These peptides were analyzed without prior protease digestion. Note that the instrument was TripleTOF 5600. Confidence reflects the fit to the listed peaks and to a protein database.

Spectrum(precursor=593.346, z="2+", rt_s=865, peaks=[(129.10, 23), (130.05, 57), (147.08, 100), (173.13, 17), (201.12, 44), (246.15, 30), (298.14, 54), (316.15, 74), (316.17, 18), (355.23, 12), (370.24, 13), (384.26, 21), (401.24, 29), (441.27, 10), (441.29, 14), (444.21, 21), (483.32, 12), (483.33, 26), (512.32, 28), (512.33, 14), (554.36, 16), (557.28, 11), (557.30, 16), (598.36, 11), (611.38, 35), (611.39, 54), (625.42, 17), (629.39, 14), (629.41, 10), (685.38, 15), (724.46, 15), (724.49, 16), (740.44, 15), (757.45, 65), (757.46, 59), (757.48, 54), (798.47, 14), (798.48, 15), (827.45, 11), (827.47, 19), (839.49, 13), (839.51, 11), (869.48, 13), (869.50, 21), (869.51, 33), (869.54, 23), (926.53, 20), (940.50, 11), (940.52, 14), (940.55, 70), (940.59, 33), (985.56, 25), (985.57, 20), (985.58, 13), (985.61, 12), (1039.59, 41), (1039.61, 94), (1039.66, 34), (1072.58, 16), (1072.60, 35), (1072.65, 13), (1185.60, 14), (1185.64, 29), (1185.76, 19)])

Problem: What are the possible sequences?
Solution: ISDIGAKIAAVQ, probability 0.99

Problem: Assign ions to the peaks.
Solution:
mz,ion
147.08,y1+ +Q
246.15,y2+ +V
629.39,y6+
757.46,y8+ +GA
985.57,y10+ +DI
1072.60,y11+ +S
201.12,b2+ +IS
316.15,b3+ +D
557.30,b6+ +IGA
685.38,b7+ +K
798.47,b8+ +I
869.51,b9+ +A
940.55,b10+ +A
1039.61,b11+ +V
130.05,y1-NH3+
740.44,y8-NH3+
298.14,b3-H2O+
173.13,a2+
370.24,internal IGAK
384.26,internal AKIA

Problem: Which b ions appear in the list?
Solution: b2, b3, b6, b7, b8, b9, b10 and b11.

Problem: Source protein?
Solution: Cochlin (COCH, O43405), residues 399 to 410.

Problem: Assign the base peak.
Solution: m/z 147.08 represents y1+, namely the last residue (Q), charge 1+.